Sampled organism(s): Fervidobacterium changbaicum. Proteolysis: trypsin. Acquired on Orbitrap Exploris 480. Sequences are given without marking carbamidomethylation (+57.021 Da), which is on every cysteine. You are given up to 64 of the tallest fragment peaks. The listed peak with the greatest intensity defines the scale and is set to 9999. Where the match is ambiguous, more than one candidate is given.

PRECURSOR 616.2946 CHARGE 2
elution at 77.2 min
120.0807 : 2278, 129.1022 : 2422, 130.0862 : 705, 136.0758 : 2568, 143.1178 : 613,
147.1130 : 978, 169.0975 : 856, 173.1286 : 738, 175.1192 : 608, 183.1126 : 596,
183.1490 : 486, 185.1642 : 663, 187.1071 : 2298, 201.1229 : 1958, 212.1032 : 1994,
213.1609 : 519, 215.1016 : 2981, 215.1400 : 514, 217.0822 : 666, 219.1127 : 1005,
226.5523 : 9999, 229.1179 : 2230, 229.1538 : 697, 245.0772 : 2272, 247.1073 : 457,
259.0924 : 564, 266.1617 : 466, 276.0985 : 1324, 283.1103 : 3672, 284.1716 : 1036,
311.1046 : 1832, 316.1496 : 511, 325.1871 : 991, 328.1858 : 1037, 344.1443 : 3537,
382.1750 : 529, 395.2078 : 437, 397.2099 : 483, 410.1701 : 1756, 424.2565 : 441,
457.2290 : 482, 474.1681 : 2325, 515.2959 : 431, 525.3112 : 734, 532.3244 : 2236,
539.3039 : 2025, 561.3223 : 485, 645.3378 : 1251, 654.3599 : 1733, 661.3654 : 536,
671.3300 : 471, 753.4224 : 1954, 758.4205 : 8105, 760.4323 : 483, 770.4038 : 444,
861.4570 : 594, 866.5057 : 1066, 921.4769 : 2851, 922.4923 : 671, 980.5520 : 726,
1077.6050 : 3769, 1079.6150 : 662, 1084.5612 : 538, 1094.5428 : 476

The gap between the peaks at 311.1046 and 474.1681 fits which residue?
The gap is 163.0635, which matches tyrosine (Y), residue mass 163.0633.

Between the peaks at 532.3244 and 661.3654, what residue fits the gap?
Between the peaks lies a gap of 129.0410, matching glutamate (E), for which the residue mass is 129.0426.

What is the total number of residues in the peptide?
9 amino acid residues.

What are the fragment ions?
532.3244,y4
661.3654,y5 +E
758.4205,y6 +P
921.4769,y7 +Y
1084.5612,y8 +Y
311.1046,b2 +M(ox)Y
474.1681,b3 +Y
515.2959,y4-NH3
247.1073,b2-CH4SO
410.1701,b3-CH4SO
283.1103,a2
120.0807,F immonium
136.0758,Y immonium

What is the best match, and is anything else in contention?
M(ox)YYPEPFRL
Match confidence: 0.99

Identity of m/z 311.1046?
The peak at m/z 311.1046 is b2: the first 2 residues (MY), charge 1+.

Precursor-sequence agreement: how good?
Against the calculated m/z of 616.2944, the error is +0.3 ppm.

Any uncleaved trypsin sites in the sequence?
Number missed: 1, directly after R8.

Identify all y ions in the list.
y4, y5, y6, y7 and y8.